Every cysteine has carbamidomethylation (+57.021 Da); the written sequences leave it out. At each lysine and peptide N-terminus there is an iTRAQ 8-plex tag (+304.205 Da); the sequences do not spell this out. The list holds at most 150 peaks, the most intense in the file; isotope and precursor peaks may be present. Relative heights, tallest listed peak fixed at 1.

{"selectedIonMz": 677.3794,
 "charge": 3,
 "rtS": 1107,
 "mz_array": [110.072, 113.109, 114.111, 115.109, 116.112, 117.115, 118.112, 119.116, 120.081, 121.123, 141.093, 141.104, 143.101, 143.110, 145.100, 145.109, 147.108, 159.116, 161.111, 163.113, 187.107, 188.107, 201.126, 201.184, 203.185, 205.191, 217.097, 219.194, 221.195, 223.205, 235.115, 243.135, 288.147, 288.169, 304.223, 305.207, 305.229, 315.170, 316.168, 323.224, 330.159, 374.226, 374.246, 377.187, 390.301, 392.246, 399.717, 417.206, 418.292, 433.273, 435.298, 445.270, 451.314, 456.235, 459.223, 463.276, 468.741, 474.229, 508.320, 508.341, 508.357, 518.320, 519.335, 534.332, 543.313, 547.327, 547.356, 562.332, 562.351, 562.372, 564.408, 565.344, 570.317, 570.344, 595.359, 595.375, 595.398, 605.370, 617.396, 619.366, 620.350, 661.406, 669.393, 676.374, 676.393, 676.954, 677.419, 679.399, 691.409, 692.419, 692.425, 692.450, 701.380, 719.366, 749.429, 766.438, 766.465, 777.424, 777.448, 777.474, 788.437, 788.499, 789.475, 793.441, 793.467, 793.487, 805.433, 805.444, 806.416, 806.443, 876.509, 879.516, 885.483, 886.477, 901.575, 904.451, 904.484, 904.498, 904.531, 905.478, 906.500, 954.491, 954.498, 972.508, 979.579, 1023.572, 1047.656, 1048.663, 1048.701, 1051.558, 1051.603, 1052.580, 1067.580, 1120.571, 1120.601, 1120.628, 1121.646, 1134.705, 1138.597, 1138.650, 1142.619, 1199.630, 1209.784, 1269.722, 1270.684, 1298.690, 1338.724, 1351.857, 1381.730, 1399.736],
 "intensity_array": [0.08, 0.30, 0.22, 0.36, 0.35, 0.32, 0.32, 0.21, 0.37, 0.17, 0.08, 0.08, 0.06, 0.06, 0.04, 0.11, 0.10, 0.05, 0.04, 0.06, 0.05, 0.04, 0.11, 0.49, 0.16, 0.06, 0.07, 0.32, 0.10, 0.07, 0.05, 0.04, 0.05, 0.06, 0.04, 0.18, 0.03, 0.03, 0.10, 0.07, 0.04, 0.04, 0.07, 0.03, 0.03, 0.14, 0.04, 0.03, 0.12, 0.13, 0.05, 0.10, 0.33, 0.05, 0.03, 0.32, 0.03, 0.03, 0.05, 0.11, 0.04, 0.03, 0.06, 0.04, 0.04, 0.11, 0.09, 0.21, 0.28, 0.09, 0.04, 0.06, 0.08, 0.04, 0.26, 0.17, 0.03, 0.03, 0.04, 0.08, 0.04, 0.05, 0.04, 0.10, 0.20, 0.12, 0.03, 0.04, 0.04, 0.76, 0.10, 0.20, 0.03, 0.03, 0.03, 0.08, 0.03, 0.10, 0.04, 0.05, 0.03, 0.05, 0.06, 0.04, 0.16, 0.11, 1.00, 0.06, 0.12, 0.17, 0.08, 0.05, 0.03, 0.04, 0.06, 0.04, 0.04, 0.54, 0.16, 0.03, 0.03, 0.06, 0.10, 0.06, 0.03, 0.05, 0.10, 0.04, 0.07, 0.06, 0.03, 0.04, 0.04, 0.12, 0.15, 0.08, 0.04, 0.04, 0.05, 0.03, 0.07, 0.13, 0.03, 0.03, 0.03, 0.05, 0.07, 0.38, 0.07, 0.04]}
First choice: SAVGGEVFSVTPSGK 0.99
Modified residues: only the fixed ones; Monoisotopic mass: 2029.1305 Da; Share of listed intensity explained: 38%; Cleavages seen: 13 of 14; Protein's organism: Arachis hypogaea; Precursor neutral mass: 2029.116 Da
Peak assignments:
| m/z | ion |
|---|---|
| 451.31 | y1 |
| 508.34 | y2 |
| 595.38 | y3 |
| 692.43 | y4 |
| 793.47 | y5 |
| 979.58 | y7 |
| 392.25 | b1 |
| 463.28 | b2 |
| 562.35 | b3 |
| 619.37 | b4 |
| 805.43 | b6 |
| 904.50 | b7 |
| 1051.56 | b8 |
| 1138.60 | b9 |
| 1338.72 | b11 |
| 445.27 | b2-H2O |
| 886.48 | b7-H2O |
| 1120.60 | b9-H2O |
| 876.51 | a7 |
| 1023.57 | a8 |
| 113.11 | reporter |
| 114.11 | reporter |
| 115.11 | reporter |
| 116.11 | reporter |
| 117.12 | reporter |
| 118.11 | reporter |
| 119.12 | reporter |
| 806.44 | b6 isotope |

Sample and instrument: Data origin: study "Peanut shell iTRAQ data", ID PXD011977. Source organism: Arachis hypogaea. Experimental condition: run type: fraction series; material: shell; extract: high-pH reversed-phase peptide fraction; itraq channels: mixed treatment conditions. Protein digestion was performed with trypsin. These spectra were measured on TripleTOF 5600.